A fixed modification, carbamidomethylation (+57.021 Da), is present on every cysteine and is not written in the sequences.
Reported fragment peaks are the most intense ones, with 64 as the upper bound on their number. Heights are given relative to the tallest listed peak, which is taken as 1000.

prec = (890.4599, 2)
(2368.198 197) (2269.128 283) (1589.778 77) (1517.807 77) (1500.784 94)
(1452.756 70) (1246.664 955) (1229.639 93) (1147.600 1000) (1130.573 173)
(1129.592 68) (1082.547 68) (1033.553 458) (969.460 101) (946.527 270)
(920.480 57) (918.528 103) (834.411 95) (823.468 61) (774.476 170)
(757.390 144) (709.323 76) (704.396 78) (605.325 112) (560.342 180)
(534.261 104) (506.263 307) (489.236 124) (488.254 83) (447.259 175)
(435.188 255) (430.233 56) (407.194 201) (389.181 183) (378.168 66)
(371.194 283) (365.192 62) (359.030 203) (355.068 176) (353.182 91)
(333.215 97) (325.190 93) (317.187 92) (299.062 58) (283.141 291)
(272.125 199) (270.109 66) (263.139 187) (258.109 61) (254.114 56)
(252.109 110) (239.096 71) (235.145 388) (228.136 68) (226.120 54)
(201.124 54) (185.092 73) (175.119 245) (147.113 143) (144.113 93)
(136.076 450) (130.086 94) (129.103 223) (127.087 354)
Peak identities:
m/z 129.10: y1-H2O
m/z 130.09: y1-NH3
m/z 136.08: immonium Y
m/z 147.11: y1
m/z 228.14: LN internal
m/z 235.15: a2
m/z 254.11: S(+27.99)GV-H2O internal
m/z 263.14: b2
m/z 272.13: S(+27.99)GV internal
m/z 333.22: y3
m/z 371.19: S(+27.99)GVV internal
m/z 378.17: b3
m/z 407.19: a4
m/z 430.23: y4-NH3
m/z 435.19: b4
m/z 447.26: y4
m/z 506.26: a5
m/z 534.26: b5
m/z 560.34: y5
m/z 774.48: y7
m/z 834.41: b8
m/z 946.53: y9
m/z 1033.55: y10
m/z 1129.59: y11-H2O
m/z 1130.57: y11-NH3
m/z 1147.60: y11
m/z 1229.64: y12-NH3
m/z 1246.66: y12
m/z 1500.78: y15-NH3
m/z 1517.81: y15
Top candidate: VYS(+27.99)GVVNSGDTILNSVK (prob. 85%)
Modified residues: formylation on S3
Error: +0.1 ppm
Share of listed intensity explained: 63%
Backbone bonds with an ion: 12 of 16
Neutral mass: 1778.905 Da
Stretches of unproven order: V1-Y2, G9-D10, T11-I12, S15-V16

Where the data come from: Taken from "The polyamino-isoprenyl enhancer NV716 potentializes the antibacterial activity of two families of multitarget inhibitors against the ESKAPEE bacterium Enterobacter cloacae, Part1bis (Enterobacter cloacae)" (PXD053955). The biological material was derived from Enterobacter cloacae. The sample: strain: ATCC 23355; material: cell lysate; extract: streptavidin enrichment of click-labelled proteins. Peptides were generated by digestion with trypsin. The instrument used was Q Exactive Plus. Fragments with a clear isotope pattern were recalculated as singly charged ions.